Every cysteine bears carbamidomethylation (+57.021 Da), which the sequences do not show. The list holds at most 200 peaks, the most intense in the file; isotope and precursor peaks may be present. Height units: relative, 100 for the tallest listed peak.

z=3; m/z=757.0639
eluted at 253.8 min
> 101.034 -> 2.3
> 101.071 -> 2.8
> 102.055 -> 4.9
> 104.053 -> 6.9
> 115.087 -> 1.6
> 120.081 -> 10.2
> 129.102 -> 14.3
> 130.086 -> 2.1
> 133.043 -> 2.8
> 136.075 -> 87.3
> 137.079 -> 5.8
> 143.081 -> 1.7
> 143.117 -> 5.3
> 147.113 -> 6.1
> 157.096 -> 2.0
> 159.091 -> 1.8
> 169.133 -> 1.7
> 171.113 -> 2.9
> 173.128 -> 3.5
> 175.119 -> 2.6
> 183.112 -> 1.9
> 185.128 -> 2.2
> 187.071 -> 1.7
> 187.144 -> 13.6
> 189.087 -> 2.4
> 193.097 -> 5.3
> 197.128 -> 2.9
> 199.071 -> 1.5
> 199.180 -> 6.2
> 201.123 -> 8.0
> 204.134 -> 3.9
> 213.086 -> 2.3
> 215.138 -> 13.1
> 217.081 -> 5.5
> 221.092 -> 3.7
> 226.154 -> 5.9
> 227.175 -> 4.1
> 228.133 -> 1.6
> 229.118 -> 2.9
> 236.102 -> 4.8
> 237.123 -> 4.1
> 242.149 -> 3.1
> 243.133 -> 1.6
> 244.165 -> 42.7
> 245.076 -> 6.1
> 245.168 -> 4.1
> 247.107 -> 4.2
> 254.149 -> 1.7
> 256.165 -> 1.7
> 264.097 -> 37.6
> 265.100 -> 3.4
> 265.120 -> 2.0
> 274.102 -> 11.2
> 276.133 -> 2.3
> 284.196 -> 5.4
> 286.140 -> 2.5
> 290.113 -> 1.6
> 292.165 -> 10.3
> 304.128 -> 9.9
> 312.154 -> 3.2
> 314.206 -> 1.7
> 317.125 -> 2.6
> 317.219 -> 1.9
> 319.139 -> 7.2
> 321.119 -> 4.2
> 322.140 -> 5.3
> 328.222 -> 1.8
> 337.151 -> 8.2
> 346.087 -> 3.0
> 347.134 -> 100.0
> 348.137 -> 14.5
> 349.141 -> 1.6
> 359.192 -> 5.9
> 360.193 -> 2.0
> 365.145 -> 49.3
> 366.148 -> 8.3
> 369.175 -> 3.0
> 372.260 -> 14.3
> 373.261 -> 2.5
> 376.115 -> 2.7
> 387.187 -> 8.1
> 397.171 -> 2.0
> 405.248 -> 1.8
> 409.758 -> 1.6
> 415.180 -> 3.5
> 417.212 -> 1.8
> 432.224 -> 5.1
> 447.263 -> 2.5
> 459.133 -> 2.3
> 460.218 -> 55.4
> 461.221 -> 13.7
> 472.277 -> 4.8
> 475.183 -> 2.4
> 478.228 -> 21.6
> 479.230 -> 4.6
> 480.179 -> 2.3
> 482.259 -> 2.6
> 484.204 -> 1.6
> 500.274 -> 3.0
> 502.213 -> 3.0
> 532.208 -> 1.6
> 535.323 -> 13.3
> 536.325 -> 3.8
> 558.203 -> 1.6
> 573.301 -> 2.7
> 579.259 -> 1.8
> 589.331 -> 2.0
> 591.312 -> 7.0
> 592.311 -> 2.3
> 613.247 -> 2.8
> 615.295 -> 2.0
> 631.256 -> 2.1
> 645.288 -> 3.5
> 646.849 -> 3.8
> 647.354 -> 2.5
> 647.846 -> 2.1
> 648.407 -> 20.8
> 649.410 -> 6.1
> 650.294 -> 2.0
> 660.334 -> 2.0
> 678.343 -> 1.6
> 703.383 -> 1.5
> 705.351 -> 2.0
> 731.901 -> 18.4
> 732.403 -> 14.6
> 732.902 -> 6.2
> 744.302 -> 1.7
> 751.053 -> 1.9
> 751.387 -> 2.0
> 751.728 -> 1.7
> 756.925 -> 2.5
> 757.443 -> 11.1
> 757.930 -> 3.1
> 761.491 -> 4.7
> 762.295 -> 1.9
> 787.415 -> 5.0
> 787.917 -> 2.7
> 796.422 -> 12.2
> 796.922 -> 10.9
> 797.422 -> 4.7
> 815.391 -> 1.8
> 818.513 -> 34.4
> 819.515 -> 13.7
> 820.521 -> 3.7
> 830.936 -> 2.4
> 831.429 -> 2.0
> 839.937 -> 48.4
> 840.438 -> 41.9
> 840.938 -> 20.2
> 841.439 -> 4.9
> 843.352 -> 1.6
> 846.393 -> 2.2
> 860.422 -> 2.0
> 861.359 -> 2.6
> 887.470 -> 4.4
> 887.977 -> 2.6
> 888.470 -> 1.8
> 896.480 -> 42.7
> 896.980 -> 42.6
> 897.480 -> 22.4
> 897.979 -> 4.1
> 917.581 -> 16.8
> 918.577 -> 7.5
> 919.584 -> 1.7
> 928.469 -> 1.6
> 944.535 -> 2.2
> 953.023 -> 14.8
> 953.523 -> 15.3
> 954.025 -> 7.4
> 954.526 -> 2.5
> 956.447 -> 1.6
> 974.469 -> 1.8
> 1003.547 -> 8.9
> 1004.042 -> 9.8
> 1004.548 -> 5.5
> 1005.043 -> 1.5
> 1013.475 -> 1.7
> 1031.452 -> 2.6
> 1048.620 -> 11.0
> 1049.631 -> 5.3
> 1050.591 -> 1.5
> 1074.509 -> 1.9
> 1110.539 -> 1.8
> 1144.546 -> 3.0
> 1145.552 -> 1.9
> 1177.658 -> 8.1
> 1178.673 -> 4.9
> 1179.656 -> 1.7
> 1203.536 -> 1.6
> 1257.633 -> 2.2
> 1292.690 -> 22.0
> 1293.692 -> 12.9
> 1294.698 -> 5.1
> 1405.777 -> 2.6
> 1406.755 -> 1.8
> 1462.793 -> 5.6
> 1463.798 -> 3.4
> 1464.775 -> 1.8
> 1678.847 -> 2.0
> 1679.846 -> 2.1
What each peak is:
- 147.113: y1 +K
- 244.165: y2 +P
- 372.260: y3 +K
- 535.323: y4 +Y
- 648.407: y5 +I
- 761.491: y6 +I
- 818.513: y7 +G
- 409.758: y7^2+
- 917.581: y8 +V
- 1048.620: y9 +M
- 1177.658: y10 +E
- 589.331: y10^2+
- 1292.690: y11 +D
- 646.849: y11^2+
- 1405.777: y12 +I
- 1462.793: y13 +G
- 731.901: y13^2+
- 796.422: y14^2+ +E
- 839.937: y15^2+ +S
- 896.480: y16^2+ +L
- 953.023: y17^2+ +L
- 1003.547: y18^2+ +T
- 101.034: b1 +[Carbamyl]-G
- 264.097: b2 +Y
- 365.145: b3 +T
- 478.228: b4 +L
- 591.312: b5 +L
- 678.343: b6 +S
- 129.102: y1-H2O
- 130.086: y1-NH3
- 226.154: y2-H2O
- 787.415: y14-H2O^2+
- 830.936: y15-H2O^2+
- 887.470: y16-H2O^2+
- 347.134: b3-H2O
- 460.218: b4-H2O
- 573.301: b5-H2O
- 660.334: b6-H2O
- 846.393: b8-H2O
- 1074.509: b10-H2O
- 236.102: a2
- 337.151: a3
- 751.053: parent-H2O^3+
- 143.117: internal-GI-CO
- 157.096: internal-VG
- 171.113: internal-GI
- 173.128: internal-LS-CO
- 183.112: internal-LS-H2O
- 187.071: internal-EG
- 187.144: internal-TL-CO
- 189.087: internal-SE-CO
- 197.128: internal-TL-H2O
- 199.071: internal-SE-H2O
- 199.180: internal-LL-CO
- 201.123: internal-LS
- 215.138: internal-TL
- 217.081: internal-SE
- 227.175: internal-LL
- 229.118: internal-ID
- 237.123: internal-YT-CO
- 245.076: internal-DE
- 247.107: internal-YT-H2O
- 265.120: internal-YT
- 274.102: internal-SEG
- 284.196: internal-GII
- 286.140: internal-GID
- 292.165: internal-YK
- 314.206: internal-LLS
- 328.222: internal-TLL
- 376.115: internal-DEM
- 387.187: internal-LSEG
- 405.248: internal-IYK
- 415.180: internal-EGID
- 475.183: internal-DEMV
- 102.055: imm(E)
- 104.053: imm(M)
- 136.075: imm(Y)
- 137.079: imm(Y) 13C
- 245.168: y2 13C
- 265.100: b2 13C
- 348.137: b3-H2O 13C
- 349.141: b3-H2O 13C2
- 366.148: b3 13C
- 373.261: y3 13C
- 461.221: b4-H2O 13C
- 479.230: b4 13C
- 536.325: y4 13C
- 592.311: b5 13C
- 647.354: y11^2+ 13C
- 649.410: y5 13C
- 732.403: y13^2+ 13C
- 732.902: y13^2+ 13C2
- 751.387: parent-H2O^3+ 13C
- 751.728: parent-H2O^3+ 13C2
- 787.917: y14-H2O^2+ 13C
- 796.922: y14^2+ 13C
- 797.422: y14^2+ 13C2
- 819.515: y7 13C
- 820.521: y7 13C2
- 840.438: y15^2+ 13C
- 840.938: y15^2+ 13C2
- 841.439: y15^2+ 13C3
- 887.977: y16-H2O^2+ 13C
- 896.980: y16^2+ 13C
- 897.480: y16^2+ 13C2
- 897.979: y16^2+ 13C3
- 918.577: y8 13C
- 919.584: y8 13C2
- 953.523: y17^2+ 13C
- 954.025: y17^2+ 13C2
- 954.526: y17^2+ 13C3
- 1004.042: y18^2+ 13C
- 1004.548: y18^2+ 13C2
- 1005.043: y18^2+ 13C3
- 1049.631: y9 13C
- 1293.692: y11 13C
- 1294.698: y11 13C2
- 1463.798: y13 13C
Top hit: [Carbamyl]-GYTLLSEGIDEMVGIIYKPK
Confidence: very strong, 99%
PTMs: carbamylation on the N-terminus | Formula: C103H165N23O32S | Precursor mass error: -0.6 ppm | From protein: U5 small nuclear ribonucleoprotein 200 kDa helicase (SNRNP200, O75643) | Protein's organism: Homo sapiens | Neutral mass: 2268.170 Da | Residues whose order the peaks leave open: none

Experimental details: The sample was prepared from Homo sapiens. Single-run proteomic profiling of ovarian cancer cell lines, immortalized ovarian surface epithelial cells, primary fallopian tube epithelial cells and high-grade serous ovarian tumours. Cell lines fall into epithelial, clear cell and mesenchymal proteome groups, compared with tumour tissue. Conditions of this sample: material: cell line; strain: 59M. The digest was prepared with trypsin. Peptides were fragmented with HCD.